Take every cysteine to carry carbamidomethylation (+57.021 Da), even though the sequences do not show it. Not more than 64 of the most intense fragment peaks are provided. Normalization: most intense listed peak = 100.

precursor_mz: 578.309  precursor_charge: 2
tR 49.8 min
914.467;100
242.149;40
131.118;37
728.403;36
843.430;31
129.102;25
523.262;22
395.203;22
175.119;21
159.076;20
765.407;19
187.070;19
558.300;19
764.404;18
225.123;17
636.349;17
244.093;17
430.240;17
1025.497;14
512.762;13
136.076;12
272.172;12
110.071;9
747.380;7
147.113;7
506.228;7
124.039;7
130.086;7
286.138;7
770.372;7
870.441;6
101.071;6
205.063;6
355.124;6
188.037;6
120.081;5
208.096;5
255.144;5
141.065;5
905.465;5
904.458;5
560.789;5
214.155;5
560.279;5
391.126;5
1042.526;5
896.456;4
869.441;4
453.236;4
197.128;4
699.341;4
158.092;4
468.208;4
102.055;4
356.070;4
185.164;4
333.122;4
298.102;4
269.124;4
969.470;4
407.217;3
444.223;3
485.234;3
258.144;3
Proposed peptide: LQADGLQGTPR
Posterior probability: 0.99
Mods: none
Formula: C48H82N16O17
Calculated monoisotopic mass: 1154.6044 Da
Explained intensity: 51%
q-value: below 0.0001
Measured neutral mass: 1154.603 Da
Order not shown by the fragments: G8-T9
Annotation:
914.467	y9
242.149	b2
728.403	y7
843.430	y8
175.119	y1
159.076	int(GT)
558.300	y5
225.123	b2-NH3
430.240	y4
1025.497	y10-NH3
512.762	y10-H2O 2+
272.172	y2
286.138	int(DGL)
101.071	imm(Q)
255.144	y2-NH3
141.065	int(GT-H2O)
214.155	a2
1042.526	y10
896.456	y9-H2O
158.092	y1-NH3
468.208	b5-NH3
485.234	b5
Probably co-isolated: DAGM(+15.99)QLQGYR, 2+, precursor 577.77. Ions: b2 187.070, b3 244.093, b4 391.126, y3 395.203, y4 523.262, y5 636.349, y6 764.404

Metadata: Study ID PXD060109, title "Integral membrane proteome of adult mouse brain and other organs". Biological source: Mus musculus. Sample details: genotype: wild type; material: forebrain; extract: integral membrane fraction (carbonate-extracted); time: adult. Enzymatic digestion was performed using trypsin.